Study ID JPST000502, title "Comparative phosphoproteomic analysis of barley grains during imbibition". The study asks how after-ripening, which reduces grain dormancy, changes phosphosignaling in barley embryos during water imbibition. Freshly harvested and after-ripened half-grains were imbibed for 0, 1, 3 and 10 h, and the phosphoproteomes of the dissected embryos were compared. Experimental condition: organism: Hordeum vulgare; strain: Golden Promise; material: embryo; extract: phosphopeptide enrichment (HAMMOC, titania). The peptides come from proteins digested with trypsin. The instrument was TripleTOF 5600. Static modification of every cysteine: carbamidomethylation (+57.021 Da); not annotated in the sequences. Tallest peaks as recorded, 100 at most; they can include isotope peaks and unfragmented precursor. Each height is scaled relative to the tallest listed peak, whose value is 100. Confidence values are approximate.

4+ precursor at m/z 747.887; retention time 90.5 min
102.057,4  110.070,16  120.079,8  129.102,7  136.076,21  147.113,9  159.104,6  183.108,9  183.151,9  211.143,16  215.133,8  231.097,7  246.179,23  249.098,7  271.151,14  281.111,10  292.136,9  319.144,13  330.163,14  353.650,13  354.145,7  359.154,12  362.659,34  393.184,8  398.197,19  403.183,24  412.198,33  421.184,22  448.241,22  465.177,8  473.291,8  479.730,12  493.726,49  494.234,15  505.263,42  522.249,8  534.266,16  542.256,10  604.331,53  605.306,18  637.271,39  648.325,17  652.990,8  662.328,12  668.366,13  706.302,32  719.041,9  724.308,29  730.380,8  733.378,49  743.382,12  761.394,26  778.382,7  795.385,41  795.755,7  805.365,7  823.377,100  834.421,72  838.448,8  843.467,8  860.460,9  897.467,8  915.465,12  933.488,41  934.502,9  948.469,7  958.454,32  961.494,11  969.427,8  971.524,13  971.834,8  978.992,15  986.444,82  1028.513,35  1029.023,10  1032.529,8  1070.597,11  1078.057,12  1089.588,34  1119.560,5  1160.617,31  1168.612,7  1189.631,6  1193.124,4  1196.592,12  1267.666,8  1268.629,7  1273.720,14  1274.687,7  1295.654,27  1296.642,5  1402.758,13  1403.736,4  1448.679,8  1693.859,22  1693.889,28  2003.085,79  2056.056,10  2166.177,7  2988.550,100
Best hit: NRHNDSVYPLVPGHEIAGVVTEVGSDVK
Estimated probability: 0.99
Molecular formula: C130H206N38O43
Theoretical neutral mass: 2987.5101 Da
Matched intensity: 77%
Backbone bonds with an ion: 22 of 27
Peak assignments: imm H (110.070) | y1-H2O (129.102) | imm Y (136.076) | y1 (147.113) | int(PL-CO) (183.151) | int(PL) (211.143) | int(TE) (231.097) | y2 (246.179) | b2 (271.151) | b5²⁺ (319.144) | b6-H2O²⁺ (353.650) | b6-NH3²⁺ (354.145) | int(VGSD) (359.154) | b6²⁺ (362.659) | b7-H2O²⁺ (403.183) | b7²⁺ (412.198) | int(PGHE) (421.184) | y4 (448.241) | b8²⁺ (493.726) | y5 (505.263) | b4 (522.249) | int(PGHEI) (534.266) | b9²⁺ (542.256) | y6 (604.331) | int(PGHEIA) (605.306) | b5 (637.271) | b11²⁺ (648.325) | b18³⁺ (652.990) | y20³⁺ (668.366) | b6-H2O (706.302) | b20³⁺ (719.041) | b6 (724.308) | y7 (733.378) | prec-H2O⁴⁺ (743.382) | y15-H2O²⁺ (761.394) | a7 (795.385) | b7-H2O (805.365) | b7 (823.377) | y8 (834.421) | y17-H2O²⁺ (838.448) | y9-H2O (915.465) | y9 (933.488) | a8 (958.454) | b8-NH3 (969.427) | b18²⁺ (978.992) | b8 (986.444) | b19²⁺ (1028.513) | b19²⁺ iso1 (1029.023) | b20²⁺ (1078.057) | y11 (1089.588) | b21-H2O²⁺ (1119.560) | y12 (1160.617) | b22²⁺ (1193.124) | b10 (1196.592) | y13 (1273.720) | b11 (1295.654) | y14 (1402.758) | y17 (1693.889) | y20 (2003.085) | b19 (2056.056) | y21 (2166.177)